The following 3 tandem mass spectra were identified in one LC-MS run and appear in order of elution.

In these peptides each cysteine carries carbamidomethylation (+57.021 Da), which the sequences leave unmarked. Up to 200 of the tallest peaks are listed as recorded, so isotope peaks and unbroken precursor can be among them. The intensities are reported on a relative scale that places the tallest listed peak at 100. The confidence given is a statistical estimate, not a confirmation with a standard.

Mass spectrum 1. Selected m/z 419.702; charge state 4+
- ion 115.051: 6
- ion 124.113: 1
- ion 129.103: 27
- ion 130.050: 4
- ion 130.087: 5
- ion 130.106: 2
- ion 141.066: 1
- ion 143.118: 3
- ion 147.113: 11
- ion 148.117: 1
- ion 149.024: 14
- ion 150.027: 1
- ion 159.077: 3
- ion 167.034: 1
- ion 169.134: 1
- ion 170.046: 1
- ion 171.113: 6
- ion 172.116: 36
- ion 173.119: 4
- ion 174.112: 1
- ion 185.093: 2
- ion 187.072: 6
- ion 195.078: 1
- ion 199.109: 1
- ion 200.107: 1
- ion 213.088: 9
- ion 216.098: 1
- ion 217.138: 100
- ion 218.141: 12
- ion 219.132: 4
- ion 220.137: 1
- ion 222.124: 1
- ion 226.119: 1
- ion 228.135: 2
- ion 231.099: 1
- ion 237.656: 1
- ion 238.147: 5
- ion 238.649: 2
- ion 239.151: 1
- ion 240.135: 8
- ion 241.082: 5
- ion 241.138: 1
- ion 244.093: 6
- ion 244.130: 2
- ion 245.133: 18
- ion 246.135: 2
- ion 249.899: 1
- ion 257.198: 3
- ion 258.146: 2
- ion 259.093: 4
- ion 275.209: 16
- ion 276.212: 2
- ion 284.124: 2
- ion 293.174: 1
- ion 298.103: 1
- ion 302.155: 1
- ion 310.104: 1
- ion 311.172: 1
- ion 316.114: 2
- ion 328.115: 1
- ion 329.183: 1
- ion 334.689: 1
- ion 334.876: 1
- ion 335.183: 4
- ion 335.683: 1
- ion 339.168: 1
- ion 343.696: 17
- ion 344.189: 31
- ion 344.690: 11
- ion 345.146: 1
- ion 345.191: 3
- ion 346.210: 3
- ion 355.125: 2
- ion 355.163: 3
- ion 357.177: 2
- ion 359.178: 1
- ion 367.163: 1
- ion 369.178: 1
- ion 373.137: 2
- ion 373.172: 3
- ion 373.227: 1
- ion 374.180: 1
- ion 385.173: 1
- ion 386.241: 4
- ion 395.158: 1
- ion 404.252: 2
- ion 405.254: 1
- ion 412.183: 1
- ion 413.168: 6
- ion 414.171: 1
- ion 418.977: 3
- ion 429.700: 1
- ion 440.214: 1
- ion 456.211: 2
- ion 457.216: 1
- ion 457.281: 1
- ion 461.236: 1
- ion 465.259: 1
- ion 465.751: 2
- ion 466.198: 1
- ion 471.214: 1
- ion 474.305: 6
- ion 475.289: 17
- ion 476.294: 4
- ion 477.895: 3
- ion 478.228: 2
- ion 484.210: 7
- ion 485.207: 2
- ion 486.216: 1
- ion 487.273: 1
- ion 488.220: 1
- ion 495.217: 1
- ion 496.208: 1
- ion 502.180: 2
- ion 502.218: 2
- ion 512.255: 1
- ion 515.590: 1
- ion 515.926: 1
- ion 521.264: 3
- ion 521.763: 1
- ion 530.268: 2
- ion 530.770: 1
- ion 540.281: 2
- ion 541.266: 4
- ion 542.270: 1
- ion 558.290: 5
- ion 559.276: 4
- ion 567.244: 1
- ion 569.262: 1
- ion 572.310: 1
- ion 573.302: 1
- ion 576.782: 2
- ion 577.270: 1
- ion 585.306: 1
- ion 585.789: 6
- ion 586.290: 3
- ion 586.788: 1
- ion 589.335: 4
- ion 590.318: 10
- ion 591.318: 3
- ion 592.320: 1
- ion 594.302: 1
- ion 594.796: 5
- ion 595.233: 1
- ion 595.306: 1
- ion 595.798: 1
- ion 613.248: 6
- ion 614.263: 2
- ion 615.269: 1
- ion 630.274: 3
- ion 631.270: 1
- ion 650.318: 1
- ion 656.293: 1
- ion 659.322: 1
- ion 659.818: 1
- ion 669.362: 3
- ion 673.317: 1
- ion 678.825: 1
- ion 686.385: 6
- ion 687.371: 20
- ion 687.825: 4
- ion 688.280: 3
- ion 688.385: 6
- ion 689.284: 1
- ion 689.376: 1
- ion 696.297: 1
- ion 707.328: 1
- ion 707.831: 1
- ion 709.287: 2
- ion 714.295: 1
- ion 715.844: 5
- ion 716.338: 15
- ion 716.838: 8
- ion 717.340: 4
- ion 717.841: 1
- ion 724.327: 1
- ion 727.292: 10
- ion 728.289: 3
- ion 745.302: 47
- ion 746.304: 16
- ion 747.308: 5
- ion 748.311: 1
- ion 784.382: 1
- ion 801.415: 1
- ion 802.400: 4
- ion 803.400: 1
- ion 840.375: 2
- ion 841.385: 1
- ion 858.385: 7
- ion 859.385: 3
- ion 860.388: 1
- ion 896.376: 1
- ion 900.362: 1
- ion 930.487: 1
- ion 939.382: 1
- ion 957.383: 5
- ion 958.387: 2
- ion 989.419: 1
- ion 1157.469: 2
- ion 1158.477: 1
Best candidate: MLGGEEEKDPDAQ(+0.98)KK, 99%
Assigned peaks: 115.051 internal-GG, 129.103 y1-H2O, 130.087 y1-NH3, 130.106 y1-H2O 13C, 143.118 internal-LG-CO, 147.113 y1, 148.117 y1 13C, 159.077 internal-GE-CO, 171.113 internal-LG, 185.093 internal-DP-CO, 187.072 internal-GE, 213.088 internal-DP, 217.138 a2, 218.141 a2 13C, 228.135 internal-LGG, 231.099 internal-EE-CO, 238.147 y4++, 238.649 y4++ 13C, 239.151 y4++ 13C2, 240.135 internal-EK-H2O, 241.082 internal-EE-H2O, 241.138 internal-EK-H2O 13C, 244.093 internal-GGE, 244.130 internal-KD, 245.133 b2, 246.135 b2 13C, 257.198 y2-H2O, 258.146 internal-EK, 259.093 internal-EE, 275.209 y2, 276.212 y2 13C, 284.124 internal-PDA, 298.103 internal-GEE-H2O, 302.155 b3, 316.114 internal-GEE, 328.115 internal-DPD, 329.183 internal-AQ(+0.98)K, 335.183 y6-H2O++, 335.683 y6-H2O++ 13C, 344.189 y6++, 344.690 y6++ 13C, 345.191 y6++ 13C2, 355.163 internal-EKD-H2O, 357.177 internal-LGGE, 359.178 b4, 373.137 internal-GGEE, 373.172 internal-EKD, 374.180 internal-EKD 13C, 386.241 y3-H2O, 404.252 y3, 405.254 y3 13C, 413.168 internal-PDAQ(+0.98), 414.171 internal-PDAQ(+0.98) 13C, 456.211 internal-KDPD, 457.216 internal-KDPD 13C, 457.281 y4-H2O, 465.751 y8++, 475.289 y4, 476.294 y4 13C, 477.895 y13+++, 478.228 y13+++ 13C, 488.220 b5, 495.217 b9++, 502.218 internal-EEKD, 515.590 y14+++, 515.926 y14+++ 13C, 521.264 y9-H2O++, 521.763 y9-H2O++ 13C, 530.268 y9++, 530.770 y9++ 13C, 541.266 internal-PDAQ(+0.98)K, 542.270 internal-PDAQ(+0.98)K 13C, 572.310 y5-H2O, 585.789 y10-H2O++, 586.290 y10-H2O++ 13C, 586.788 y10-H2O++ 13C2, 590.318 y5, 591.318 y5 13C, 592.320 y5 13C2, 594.796 y10++, 650.318 y11-H2O++, 659.322 y11++, 659.818 y11++ 13C, 669.362 y6-H2O, 678.825 y12-H2O++, 687.371 y6, 687.825 y12++, 707.328 y13-H2O++, 707.831 y13-H2O++ 13C, 716.338 y13++, 716.838 y13++ 13C, 717.340 y13++ 13C2, 717.841 y13++ 13C3, 784.382 y7-H2O, 802.400 y7, 803.400 y7 13C, 930.487 y8, 989.419 b9

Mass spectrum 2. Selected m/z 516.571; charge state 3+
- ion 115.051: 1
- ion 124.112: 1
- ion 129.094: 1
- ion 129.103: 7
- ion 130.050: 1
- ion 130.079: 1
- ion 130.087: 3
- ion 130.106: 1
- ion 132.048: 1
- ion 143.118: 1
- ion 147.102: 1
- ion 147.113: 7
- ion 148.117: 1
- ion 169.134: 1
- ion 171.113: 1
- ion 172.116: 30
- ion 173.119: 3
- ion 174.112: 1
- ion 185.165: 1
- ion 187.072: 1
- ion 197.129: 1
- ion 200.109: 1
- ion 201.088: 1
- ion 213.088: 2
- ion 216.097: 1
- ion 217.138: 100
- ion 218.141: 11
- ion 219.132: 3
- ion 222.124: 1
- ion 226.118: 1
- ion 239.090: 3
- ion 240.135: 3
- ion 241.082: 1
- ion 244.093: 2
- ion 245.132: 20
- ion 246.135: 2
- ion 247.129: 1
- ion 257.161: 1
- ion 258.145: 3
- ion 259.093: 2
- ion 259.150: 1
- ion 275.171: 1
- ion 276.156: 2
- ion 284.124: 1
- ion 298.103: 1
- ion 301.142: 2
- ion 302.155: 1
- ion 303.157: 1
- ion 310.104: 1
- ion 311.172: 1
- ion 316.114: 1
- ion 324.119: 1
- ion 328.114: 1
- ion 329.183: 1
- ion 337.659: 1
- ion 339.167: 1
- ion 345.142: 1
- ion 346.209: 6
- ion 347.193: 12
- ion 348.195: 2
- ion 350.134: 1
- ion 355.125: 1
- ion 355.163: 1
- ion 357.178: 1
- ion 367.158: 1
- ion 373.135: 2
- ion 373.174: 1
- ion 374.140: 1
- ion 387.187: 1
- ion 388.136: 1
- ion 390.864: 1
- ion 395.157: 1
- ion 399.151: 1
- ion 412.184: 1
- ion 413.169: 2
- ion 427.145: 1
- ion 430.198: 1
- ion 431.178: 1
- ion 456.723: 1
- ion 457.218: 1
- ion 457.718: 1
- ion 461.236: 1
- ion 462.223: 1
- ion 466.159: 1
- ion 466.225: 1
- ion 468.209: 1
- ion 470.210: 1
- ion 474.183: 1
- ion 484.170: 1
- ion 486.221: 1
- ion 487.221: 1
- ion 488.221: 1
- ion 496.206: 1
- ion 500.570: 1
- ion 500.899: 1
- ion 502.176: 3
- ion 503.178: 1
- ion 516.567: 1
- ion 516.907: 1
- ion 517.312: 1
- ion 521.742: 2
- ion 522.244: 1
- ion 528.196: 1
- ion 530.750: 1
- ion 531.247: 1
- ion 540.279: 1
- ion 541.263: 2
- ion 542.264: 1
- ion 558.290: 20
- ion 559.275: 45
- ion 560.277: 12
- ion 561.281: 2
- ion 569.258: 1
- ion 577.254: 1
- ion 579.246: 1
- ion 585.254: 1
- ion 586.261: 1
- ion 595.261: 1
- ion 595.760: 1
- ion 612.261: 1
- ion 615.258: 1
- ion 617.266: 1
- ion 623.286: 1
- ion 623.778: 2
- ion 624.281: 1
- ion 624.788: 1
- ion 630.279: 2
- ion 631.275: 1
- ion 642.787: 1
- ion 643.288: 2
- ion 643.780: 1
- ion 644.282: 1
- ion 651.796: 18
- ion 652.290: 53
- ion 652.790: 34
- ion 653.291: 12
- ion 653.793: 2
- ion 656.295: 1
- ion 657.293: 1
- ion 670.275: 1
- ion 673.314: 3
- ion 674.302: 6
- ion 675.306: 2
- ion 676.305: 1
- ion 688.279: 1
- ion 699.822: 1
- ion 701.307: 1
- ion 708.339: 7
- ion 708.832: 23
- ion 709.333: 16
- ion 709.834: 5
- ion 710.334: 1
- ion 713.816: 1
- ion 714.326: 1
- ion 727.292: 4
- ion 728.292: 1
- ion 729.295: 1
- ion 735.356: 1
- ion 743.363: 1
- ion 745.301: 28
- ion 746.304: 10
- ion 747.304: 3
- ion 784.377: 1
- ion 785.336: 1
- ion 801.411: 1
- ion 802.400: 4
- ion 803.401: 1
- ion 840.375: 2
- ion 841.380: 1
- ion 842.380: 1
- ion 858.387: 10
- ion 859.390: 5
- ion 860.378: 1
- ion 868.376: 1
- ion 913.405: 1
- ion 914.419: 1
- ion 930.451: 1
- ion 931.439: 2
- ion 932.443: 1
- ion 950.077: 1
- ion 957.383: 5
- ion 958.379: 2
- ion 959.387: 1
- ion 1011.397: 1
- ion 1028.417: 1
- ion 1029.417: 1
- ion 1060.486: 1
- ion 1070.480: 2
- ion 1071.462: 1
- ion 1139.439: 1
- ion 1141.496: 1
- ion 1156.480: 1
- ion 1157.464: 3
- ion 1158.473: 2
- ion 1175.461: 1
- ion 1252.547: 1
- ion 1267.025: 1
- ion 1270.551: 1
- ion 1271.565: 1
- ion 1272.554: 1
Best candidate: MLGGEEEKDPDAQ(+0.98)K, 99%
Assigned peaks: 115.051 internal-GG, 129.103 y1-H2O, 130.087 y1-NH3, 143.118 internal-LG-CO, 147.113 y1, 148.117 y1 13C, 171.113 internal-LG, 187.072 internal-GE, 201.088 internal-AQ(+0.98), 213.088 internal-DP, 217.138 a2, 218.141 a2 13C, 241.082 internal-EE-H2O, 244.093 internal-GGE, 245.132 b2, 246.135 b2 13C, 258.145 y2-H2O, 259.093 internal-EE, 259.150 y2-H2O 13C, 276.156 y2, 284.124 internal-PDA, 298.103 internal-GEE-H2O, 302.155 b3, 303.157 b3 13C, 316.114 internal-GEE, 328.114 internal-DPD, 329.183 y3-H2O, 337.659 y6++, 347.193 y3, 348.195 y3 13C, 355.163 internal-EKD-H2O, 357.178 internal-LGGE, 373.135 internal-GGEE, 373.174 internal-EKD, 374.140 internal-GGEE 13C, 387.187 internal-EEK, 388.136 internal-EEE, 399.151 internal-DPDA, 413.169 internal-PDAQ(+0.98), 457.218 y8-H2O++, 457.718 y8-H2O++ 13C, 462.223 y4, 466.225 y8++, 470.210 b5-H2O, 488.221 b5, 516.567 precursor+++, 521.742 y9-H2O++, 522.244 y9-H2O++ 13C, 530.750 y9++, 531.247 y9++ 13C, 541.263 y5-H2O, 542.264 y5-H2O 13C, 559.275 y5, 560.277 y5 13C, 561.281 y5 13C2, 595.261 y10++, 595.760 y10++ 13C, 615.258 y11-NH3++, 617.266 b6, 623.778 y11++, 624.281 y11++ 13C, 624.788 y11++ 13C2, 643.288 y12-H2O++, 643.780 y12-NH3++, 644.282 y12-NH3++ 13C, 652.290 y12++, 652.790 y12++ 13C, 653.291 y12++ 13C2, 653.793 y12++ 13C3, 656.295 y6-H2O, 657.293 y6-H2O 13C, 674.302 y6, 675.306 y6 13C, 676.305 y6 13C2, 699.822 y13-H2O++, 708.832 y13++, 709.333 y13++ 13C, 709.834 y13++ 13C2, 710.334 y13++ 13C3, 802.400 y7, 803.401 y7 13C, 931.439 y8, 932.443 y8 13C, 1060.486 y9

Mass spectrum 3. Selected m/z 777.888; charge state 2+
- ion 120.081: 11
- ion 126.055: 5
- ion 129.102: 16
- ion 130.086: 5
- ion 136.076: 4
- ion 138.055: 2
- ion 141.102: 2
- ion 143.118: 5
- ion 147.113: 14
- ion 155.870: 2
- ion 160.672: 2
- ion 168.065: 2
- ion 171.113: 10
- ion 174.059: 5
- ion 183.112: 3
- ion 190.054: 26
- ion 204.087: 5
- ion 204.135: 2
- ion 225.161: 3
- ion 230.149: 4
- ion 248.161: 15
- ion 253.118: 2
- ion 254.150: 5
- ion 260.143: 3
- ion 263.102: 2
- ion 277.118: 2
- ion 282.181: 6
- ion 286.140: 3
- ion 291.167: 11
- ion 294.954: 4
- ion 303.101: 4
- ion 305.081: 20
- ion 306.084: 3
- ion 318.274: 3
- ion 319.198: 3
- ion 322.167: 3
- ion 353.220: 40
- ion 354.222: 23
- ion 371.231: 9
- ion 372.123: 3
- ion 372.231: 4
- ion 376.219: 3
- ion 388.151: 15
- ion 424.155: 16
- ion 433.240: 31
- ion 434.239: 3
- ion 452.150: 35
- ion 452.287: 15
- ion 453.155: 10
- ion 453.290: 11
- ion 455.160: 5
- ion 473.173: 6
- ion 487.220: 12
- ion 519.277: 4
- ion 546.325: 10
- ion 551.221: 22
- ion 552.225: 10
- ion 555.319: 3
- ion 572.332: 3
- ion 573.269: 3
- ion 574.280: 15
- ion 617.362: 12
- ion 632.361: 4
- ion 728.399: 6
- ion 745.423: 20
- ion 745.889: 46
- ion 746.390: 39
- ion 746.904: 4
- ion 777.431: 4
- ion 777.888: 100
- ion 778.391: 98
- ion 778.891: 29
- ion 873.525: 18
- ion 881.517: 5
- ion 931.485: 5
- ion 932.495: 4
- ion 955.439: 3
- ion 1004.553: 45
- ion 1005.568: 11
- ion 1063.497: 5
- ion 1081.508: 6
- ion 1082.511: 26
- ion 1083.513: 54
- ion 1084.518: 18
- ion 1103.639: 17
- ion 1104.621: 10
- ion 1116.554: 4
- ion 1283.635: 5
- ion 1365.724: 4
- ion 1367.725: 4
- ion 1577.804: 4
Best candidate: (+42.01)-M(+15.99)DFVMKQALGGATK, 99%
Assigned peaks: 120.081 imm. F, 129.102 y1-H2O, 130.086 y1-NH3, 143.118 internal-LG-CO, 147.113 y1, 171.113 internal-LG, 190.054 b1, 230.149 y2-H2O, 248.161 y2, 260.143 internal-MK, 263.102 internal-DF, 305.081 b2, 306.084 b2 13C, 319.198 y3, 376.219 y4, 388.151 b3-CH4SO, 424.155 a3, 433.240 y5, 452.150 b3, 453.155 b3 13C, 487.220 b4-CH4SO, 546.325 y6, 551.221 b4, 552.225 b4 13C, 617.362 y7, 728.399 y8-NH3, 745.423 y8, 745.889 precursor-CH4SO++, 746.390 precursor-CH4SO++ 13C, 777.888 precursor++, 778.391 precursor++ 13C, 778.891 precursor++ 13C2, 873.525 y9, 1004.553 y10, 1103.639 y11, 1365.724 y13

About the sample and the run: The biological material was derived from Homo sapiens. The proteins had been digested by trypsin. Fragmentation technique: HCD.